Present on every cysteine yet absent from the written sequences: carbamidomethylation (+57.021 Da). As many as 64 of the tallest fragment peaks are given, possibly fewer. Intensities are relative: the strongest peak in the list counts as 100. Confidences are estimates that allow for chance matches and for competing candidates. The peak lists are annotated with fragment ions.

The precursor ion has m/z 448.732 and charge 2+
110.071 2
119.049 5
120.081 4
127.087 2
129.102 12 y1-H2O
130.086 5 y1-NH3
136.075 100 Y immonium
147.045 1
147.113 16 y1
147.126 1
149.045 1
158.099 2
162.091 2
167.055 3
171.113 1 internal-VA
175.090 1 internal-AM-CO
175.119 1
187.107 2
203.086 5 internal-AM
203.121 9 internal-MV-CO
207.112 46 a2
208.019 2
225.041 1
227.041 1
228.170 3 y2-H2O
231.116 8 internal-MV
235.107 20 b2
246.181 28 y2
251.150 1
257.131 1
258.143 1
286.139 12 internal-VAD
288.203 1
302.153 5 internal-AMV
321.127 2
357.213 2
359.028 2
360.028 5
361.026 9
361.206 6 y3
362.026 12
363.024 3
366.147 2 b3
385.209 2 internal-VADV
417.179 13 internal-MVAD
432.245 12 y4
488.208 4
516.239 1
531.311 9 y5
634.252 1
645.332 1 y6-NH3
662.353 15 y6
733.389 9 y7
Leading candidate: YAMVADVK
Estimated confidence: 0.99
Modified residues: none
Bond coverage: 7 of 7
Precursor neutral mass: 895.449 Da
Order not shown by the fragments: none

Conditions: Peptides were produced with trypsin as the protease. Which instrument and fragmentation? Q Exactive and HCD.